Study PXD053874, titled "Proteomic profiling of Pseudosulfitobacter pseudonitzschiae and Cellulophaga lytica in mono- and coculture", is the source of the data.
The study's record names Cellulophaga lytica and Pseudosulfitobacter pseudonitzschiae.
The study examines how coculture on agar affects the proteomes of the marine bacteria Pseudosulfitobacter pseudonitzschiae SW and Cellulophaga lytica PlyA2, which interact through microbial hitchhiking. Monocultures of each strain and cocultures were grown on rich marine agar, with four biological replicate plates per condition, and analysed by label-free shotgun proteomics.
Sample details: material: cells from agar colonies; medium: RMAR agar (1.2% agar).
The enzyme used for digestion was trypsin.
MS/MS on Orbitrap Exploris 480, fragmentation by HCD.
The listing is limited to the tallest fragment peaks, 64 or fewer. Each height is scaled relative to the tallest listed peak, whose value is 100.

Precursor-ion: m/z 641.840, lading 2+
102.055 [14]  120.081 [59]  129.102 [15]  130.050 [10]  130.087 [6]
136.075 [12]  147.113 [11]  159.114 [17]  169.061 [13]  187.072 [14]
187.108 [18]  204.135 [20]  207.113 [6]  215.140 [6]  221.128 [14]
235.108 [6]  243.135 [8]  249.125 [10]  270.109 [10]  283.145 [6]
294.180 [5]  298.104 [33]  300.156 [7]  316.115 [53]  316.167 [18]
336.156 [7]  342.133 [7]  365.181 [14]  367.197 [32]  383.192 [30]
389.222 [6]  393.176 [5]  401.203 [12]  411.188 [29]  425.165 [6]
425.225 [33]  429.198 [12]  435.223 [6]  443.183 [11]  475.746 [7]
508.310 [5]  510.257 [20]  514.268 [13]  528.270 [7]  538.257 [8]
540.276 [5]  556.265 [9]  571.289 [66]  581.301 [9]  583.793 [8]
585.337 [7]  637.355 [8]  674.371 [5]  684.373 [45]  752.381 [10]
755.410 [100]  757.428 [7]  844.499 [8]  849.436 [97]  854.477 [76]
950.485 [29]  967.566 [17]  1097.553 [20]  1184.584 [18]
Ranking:
* EGEIVAIGFYGK, 99%
Mods: none
Elemental formula: C60H91N13O18
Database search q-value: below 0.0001
Protein match: FIST C domain-containing protein (Celly_1238, F0RGN7)
Protein positions: 171-182
Protein's organism: Cellulophaga lytica
Order not shown by the fragments: E1-G2
Annotation: 755.410 is y(7)+, 854.477 is y(8)+, 571.289 is y(5)+, 120.081 is immonium F, 316.115 is b(3)+, 684.373 is y(6)+, 298.104 is b(3)-H2O+, 367.197 is y(3)+, 411.188 is b(4)-H2O+, 510.257 is b(5)-H2O+, 204.135 is y(2)+, 187.108 is y(2)-NH3+, 967.566 is y(9)+, 129.102 is y(1)-H2O+, 187.072 is b(2)+, 102.055 is a(1)+, 514.268 is y(4)+, 169.061 is b(2)-H2O+, 429.198 is b(4)+, 401.203 is a(4)+, 136.075 is immonium Y, 147.113 is y(1)+, 581.301 is b(6)-H2O+, 243.135 is internal EI, 528.270 is b(5)+, 300.156 is internal GEI, 389.222 is internal AIGF, 215.140 is internal EI-CO, 130.087 is y(1)-NH3+